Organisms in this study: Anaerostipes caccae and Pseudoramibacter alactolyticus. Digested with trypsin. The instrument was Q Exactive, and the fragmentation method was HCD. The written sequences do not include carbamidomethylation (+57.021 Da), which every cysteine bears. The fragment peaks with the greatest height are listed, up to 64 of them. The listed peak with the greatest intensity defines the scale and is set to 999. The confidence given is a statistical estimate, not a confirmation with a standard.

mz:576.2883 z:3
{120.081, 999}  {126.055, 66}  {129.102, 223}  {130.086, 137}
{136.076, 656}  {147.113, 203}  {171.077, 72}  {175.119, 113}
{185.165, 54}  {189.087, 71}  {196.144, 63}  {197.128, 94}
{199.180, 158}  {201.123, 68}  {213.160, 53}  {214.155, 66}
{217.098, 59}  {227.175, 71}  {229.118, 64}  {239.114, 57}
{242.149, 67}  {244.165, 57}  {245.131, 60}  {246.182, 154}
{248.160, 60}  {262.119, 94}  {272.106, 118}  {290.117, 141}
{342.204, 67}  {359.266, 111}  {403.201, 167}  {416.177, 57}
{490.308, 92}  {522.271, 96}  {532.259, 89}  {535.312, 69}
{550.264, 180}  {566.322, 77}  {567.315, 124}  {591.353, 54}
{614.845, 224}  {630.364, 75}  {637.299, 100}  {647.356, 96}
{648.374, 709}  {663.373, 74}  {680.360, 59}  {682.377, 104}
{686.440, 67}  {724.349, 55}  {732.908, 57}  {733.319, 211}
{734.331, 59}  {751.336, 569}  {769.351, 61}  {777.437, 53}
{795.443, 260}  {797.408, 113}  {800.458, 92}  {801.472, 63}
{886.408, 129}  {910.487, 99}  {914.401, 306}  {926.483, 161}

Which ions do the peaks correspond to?
* 120.081 = imm F
* 129.102 = y1-H2O+
* 130.086 = y1-NH3+
* 136.076 = imm Y
* 147.113 = y1+
* 185.165 = int. LV-CO
* 189.087 = a2+
* 201.123 = int. SL
* 213.160 = int. LV
* 239.114 = int. TH
* 245.131 = int. ML
* 246.182 = y2+
* 272.106 = int. GTM-H2O
* 290.117 = int. GTM
* 359.266 = y3+
* 403.201 = int. GTML
* 490.308 = y4+
* 550.264 = b5-H2O+
* 591.353 = y5+
* 630.364 = y6-H2O+
* 637.299 = b6-H2O+
* 648.374 = y6+
* 751.336 = b7-H2O+
* 769.351 = b7+
* 777.437 = y7-H2O+
* 795.443 = y7+
* 914.401 = b8-H2O+

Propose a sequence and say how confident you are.
ESLTHSNYFGTMLVK
Probability: 99%

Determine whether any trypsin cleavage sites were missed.
It has none.

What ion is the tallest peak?
At m/z 120.081: imm F, corresponding to the immonium ion of phenylalanine.

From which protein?
Phosphate acetyltransferase (pta, E6MEX0, Pseudoramibacter alactolyticus), residues 99 to 113.